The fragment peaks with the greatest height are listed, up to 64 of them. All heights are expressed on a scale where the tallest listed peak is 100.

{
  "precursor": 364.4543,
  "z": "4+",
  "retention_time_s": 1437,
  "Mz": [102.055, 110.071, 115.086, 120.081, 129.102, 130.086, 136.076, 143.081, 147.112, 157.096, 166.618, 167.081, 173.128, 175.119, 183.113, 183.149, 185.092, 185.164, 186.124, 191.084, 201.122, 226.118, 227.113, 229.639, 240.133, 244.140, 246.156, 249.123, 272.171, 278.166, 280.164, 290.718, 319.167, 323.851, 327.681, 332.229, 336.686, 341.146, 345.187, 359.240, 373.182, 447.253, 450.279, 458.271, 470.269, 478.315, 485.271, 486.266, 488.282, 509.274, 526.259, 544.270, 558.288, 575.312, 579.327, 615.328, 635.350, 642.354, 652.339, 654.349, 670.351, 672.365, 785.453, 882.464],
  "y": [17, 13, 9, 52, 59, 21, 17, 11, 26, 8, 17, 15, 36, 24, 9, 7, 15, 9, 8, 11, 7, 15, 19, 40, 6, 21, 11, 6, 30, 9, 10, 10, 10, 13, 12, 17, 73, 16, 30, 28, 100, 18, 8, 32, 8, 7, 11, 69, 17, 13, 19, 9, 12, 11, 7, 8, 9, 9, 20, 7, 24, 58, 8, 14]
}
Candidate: SRELPSLPQDGKK (almost certain, 99%)
PTMs: none
Calculated mass: 1453.7889 Da
Precursor error: -0.5 ppm
Explained intensity: 67%
Bond coverage: 9 of 12
Residues whose order the peaks leave open: S1-R2, P5-S6, G11-K12
Peak labels: 147.112: y1; 332.229: y3; 166.618: y3++; 447.253: y4; 575.312: y5; 672.365: y6; 336.686: y6++; 785.453: y7; 485.271: y9++; 323.851: y9+++; 244.140: b2; 373.182: b3; 486.266: b4; 670.351: b6; 129.102: y1-H2O; 130.086: y1-NH3; 558.288: y5-NH3; 654.349: y6-H2O; 327.681: y6-H2O++; 227.113: b2-NH3; 652.339: b6-H2O; 345.187: a3; 458.271: a4; 642.354: a6; 157.096: internal PS-CO; 167.081: internal PS-H2O; 173.128: internal SL-CO; 183.113: internal SL-H2O; 185.092: internal PS; 186.124: internal GK; 201.122: internal SL; 226.118: internal PQ; 341.146: internal PQD; 526.259: internal PQDGK; 102.055: immonium E

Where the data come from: Source organism: Maribacter sp. MAR_2009_72. Conditions of this sample: strain: MAR_2009_72 (DSM 29384); material: cells; medium: HaHa_100V with 0.3 g/L casamino acids; treatment: galactose; dose: 2 g/L; time: harvest at OD600 0.25. The peptides result from digestion with trypsin. Fragmentation: HCD; instrument: Q Exactive HF.